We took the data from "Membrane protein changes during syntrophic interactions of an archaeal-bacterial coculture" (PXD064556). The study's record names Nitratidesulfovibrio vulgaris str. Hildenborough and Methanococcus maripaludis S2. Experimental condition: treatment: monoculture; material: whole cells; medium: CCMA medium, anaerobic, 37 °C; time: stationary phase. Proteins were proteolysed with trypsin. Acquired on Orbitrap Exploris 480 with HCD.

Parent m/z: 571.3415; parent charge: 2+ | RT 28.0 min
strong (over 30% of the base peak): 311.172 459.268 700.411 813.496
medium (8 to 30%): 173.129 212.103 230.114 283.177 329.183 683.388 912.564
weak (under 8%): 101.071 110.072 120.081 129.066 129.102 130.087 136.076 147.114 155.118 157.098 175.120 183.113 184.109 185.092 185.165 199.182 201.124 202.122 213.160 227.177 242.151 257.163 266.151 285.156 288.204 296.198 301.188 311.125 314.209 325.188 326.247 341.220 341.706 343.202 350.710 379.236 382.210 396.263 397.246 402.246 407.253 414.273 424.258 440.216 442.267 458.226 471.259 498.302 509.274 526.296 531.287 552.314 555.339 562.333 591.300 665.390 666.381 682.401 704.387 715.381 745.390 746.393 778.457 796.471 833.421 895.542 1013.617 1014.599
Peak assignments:
- y1 +R, 175.12
- y2 +L, 288.20
- y3 +N, 402.25
- y4 +G, 459.27
- y6 +QL, 700.41
- y6²⁺, 350.71
- y7 +I, 813.50
- y7²⁺, 407.25
- y8 +V, 912.56
- y9 +T, 1013.62
- b2 +GA, 129.07
- b3 +T, 230.11
- b4 +V, 329.18
- b5 +I, 442.27
- y6-NH3, 683.39
- y7-NH3, 796.47
- y8-NH3, 895.54
- y9-H2O²⁺, 498.30
- b3-H2O, 212.10
- b4-H2O, 311.17
- b5-H2O, 424.26
- b6-H2O, 552.31
- b7-NH3, 666.38
- a2, 101.07
- a3, 202.12
- a4, 301.19
- a5, 414.27
- parent-H2O²⁺, 562.33
- TV-CO internal, 173.13
- TV-H2O internal, 183.11
- VI-CO internal, 185.17
- TV internal, 201.12
- VI internal, 213.16
- IQ internal, 242.15
- LGN internal, 285.16
- TVI-H2O internal, 296.20
- TVI internal, 314.21
- VIQ internal, 341.22
Proposed peptide: GATVIQLGNLR (99%)
PTMs: none | Elemental formula: C49H88N16O15 | Calculated mass: 1140.6615 Da | Mass error: +6.1 ppm | Bond coverage: 8 of 10 | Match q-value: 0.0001 | Protein match: Hypothetical nucleotide binding protein (MMP0281, Q6M0I9) | Position in protein: 224-234 | Precursor neutral mass: 1140.668 Da | Order not fixed by the main ion series: G1-A2, Q6-L7